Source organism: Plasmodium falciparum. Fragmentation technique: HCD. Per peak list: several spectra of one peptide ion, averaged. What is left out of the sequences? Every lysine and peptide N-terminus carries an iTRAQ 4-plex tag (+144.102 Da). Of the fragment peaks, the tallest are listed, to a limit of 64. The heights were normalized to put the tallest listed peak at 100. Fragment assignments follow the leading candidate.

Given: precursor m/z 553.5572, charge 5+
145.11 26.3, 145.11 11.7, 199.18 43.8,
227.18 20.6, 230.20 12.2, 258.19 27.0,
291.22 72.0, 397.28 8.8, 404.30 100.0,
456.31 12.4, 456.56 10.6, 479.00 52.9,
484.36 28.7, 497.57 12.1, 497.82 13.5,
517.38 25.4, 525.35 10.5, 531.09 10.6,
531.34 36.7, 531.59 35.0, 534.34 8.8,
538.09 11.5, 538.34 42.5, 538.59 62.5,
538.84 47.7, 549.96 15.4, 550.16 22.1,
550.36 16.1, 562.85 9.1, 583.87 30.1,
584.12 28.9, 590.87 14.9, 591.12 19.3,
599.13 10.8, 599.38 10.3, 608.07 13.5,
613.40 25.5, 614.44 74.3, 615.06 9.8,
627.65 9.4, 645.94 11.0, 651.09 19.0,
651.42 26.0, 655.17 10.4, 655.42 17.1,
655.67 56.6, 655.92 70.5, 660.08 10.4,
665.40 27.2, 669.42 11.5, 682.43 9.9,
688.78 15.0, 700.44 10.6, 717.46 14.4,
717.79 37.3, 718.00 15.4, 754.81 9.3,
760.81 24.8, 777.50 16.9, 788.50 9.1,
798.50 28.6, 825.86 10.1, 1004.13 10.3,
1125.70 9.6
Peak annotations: 291.22 y1; 404.30 y2; 517.38 y3; 614.44 y4; 777.50 y5; 525.35 y6 2+; 718.00 y8 2+; 479.00 y8 3+; 608.07 y10 3+; 651.09 y11 3+; 688.78 y12 3+; 717.79 y13 3+; 760.81 y14 3+; 798.50 y15 3+; 258.19 b1; 484.36 b3; 613.40 b4; 700.44 b5; 665.40 b9 2+; 682.43 b5-H2O; 230.20 a1; 549.96 precursor-H2O 5+; 550.16 precursor-NH3 5+; 199.18 internal-IL-CO; 227.18 internal-IL; 145.11 whole tag; 550.36 precursor-NH3 5+ iso1; 651.42 y11 3+ iso1
Top hit: LILESLEKDKLKYPLLK
Match confidence: 99%
Other candidates: n/a
Modified residues: only the fixed ones | Theoretical neutral mass: 2762.7494 Da | Share of listed intensity explained: 53% | Cleavages seen: 14 of 16 | Source protein: Cytoadherence-linked asexual protein 3.1 (CLAG3.1, O77310) | Residues: 78-94 | Residues the ladder does not order: K8-D9, K10-L11